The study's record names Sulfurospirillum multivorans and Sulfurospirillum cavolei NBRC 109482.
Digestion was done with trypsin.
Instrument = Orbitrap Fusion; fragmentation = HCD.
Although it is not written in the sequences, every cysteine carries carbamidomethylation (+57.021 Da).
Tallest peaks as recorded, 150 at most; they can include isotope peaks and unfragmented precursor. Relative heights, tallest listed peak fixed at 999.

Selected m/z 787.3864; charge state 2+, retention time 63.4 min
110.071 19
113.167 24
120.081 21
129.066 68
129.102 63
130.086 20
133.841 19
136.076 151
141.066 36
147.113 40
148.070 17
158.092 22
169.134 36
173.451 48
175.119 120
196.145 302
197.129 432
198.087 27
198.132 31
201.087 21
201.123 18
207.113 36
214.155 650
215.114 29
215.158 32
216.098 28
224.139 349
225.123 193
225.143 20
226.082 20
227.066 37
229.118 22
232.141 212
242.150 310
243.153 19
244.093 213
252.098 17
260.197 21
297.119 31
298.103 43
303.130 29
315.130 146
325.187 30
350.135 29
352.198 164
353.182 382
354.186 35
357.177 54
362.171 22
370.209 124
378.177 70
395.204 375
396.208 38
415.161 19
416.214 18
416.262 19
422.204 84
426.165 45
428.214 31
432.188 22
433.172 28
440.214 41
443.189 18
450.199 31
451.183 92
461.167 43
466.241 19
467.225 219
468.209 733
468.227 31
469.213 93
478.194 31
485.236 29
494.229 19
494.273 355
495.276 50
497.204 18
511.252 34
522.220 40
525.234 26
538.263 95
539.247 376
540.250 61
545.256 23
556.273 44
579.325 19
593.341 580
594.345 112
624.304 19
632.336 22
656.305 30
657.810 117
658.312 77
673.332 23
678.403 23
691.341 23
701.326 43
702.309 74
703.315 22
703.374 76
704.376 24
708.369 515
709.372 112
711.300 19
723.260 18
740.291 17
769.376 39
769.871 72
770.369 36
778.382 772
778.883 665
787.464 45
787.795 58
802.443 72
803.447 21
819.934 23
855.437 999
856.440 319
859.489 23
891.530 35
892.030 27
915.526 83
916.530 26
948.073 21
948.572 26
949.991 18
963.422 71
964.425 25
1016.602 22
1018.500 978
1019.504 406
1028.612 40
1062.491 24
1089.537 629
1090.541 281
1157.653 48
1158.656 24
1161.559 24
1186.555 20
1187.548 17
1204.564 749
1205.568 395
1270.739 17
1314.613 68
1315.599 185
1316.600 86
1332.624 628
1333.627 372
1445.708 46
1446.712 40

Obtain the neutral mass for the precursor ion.
The expression (m/z − 1.00728) × 2 evaluates to 1572.758 Da.

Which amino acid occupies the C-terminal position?
Arginine, symbol R.

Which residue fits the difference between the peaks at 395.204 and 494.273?
The two peaks differ by 99.069; this matches valine (V), residue mass 99.068.

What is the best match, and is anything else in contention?
1) QLQDAYFDVVYGR, confident

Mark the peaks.
120.081 Imm-F
136.076 Imm-Y
158.092 y1-NH3
175.119 y1
214.155 a2
215.114 y2-NH3
215.158 a2 isotope
216.098 int QD-CO
224.139 b2-H2O
225.123 b2-NH3
225.143 b2-H2O isotope
232.141 y2
242.150 b2
243.153 b2 isotope
244.093 int QD
315.130 int QDA
350.135 int DAY
352.198 b3-H2O
353.182 b3-NH3
354.186 b3-NH3 isotope
357.177 int LQD
362.171 int FDV
370.209 b3
378.177 y3-NH3
395.204 y3
396.208 y3 isotope
426.165 int YFD
428.214 int LQDA
467.225 b4-H2O
468.209 b4-NH3
468.227 b4-H2O isotope
469.213 b4-NH3 isotope
478.194 int QDAY
485.236 b4
494.273 y4
495.276 y4 isotope
497.204 int DAYF
525.234 int YFDV
538.263 b5-H2O
539.247 b5-NH3
540.250 b5-NH3 isotope
556.273 b5
593.341 y5
594.345 y5 isotope
657.810 y11-H2O++
658.312 y11-H2O++ isotope
691.341 y6-NH3
701.326 b6-H2O
702.309 b6-NH3
703.315 b6-NH3 isotope
708.369 y6
709.372 y6 isotope
778.382 prec-H2O++
778.883 prec-H2O++ isotope
855.437 y7
856.440 y7 isotope
963.422 b8-H2O
964.425 b8-H2O isotope
1018.500 y8
1019.504 y8 isotope
1062.491 b9-H2O
1089.537 y9
1090.541 y9 isotope
1161.559 b10-H2O
1186.555 y10-H2O
1187.548 y10-H2O isotope
1204.564 y10
1205.568 y10 isotope
1314.613 y11-H2O
1315.599 y11-NH3
1316.600 y11-NH3 isotope
1332.624 y11
1333.627 y11 isotope
1445.708 y12
1446.712 y12 isotope

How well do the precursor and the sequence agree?
A theoretical m/z of 787.3859 puts the error at +0.6 ppm.